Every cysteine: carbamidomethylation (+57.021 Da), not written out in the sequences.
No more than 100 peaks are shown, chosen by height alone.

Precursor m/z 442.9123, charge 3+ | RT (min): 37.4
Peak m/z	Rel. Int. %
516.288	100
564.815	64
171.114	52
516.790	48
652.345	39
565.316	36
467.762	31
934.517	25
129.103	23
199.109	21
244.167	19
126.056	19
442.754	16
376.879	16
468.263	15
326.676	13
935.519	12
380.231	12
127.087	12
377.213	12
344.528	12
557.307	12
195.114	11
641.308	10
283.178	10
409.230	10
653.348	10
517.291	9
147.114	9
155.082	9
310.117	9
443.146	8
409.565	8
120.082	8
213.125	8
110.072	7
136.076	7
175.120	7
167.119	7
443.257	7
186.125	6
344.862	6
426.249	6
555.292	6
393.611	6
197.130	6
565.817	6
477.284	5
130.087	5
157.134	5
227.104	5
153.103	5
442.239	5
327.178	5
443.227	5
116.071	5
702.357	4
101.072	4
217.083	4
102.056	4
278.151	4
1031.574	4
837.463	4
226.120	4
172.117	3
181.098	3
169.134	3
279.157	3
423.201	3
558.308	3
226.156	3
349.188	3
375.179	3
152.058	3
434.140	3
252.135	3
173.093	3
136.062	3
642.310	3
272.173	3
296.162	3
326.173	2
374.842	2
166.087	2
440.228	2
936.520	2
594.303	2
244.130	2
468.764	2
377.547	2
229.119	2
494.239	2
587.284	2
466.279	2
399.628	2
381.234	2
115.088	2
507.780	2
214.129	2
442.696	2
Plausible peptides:
1) TPPPPGKPEGRPP	confident, 99%
Mods: none | Formula: C60H95N17O17 | Calculated mass: 1325.7092 Da | Bond coverage: 10 of 12
Ions assigned:
mz,ion
102.056,imm E
116.071,y1
127.087,internal PG-CO
155.082,internal PG
171.114,a2
172.117,a2 13C
181.098,b2-H2O
186.125,internal GK
195.114,y2-H2O
199.109,b2
213.125,y2
214.129,internal GR
226.156,internal KP
227.104,internal PE
252.135,internal PPG
278.151,y5++
283.178,internal PGK
296.162,b3
326.676,y6++
327.178,y6++ 13C
344.528,y10+++
344.862,y10+++ 13C
349.188,internal PPPG
376.879,y11+++
377.213,y11+++ 13C
377.547,y11+++ 13C2
380.231,internal PPGK
381.234,internal PPGK 13C
409.230,y12+++
409.565,y12+++ 13C
426.249,y4
440.228,internal PEGR
467.762,y9++
468.263,y9++ 13C
468.764,y9++ 13C2
477.284,internal PPPGK
507.780,y10-NH3++
516.288,y10++
516.790,y10++ 13C
517.291,y10++ 13C2
555.292,y5
564.815,y11++
565.316,y11++ 13C
565.817,y11++ 13C2
652.345,y6
653.348,y6 13C
837.463,y8
934.517,y9
935.519,y9 13C
936.520,y9 13C2
1031.574,y10

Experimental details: Species: Homo sapiens. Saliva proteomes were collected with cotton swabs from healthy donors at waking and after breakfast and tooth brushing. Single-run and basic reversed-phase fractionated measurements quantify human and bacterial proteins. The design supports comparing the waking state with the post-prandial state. Sample details: material: saliva; clinical group: healthy; fraction: 5. Fragmentation by HCD.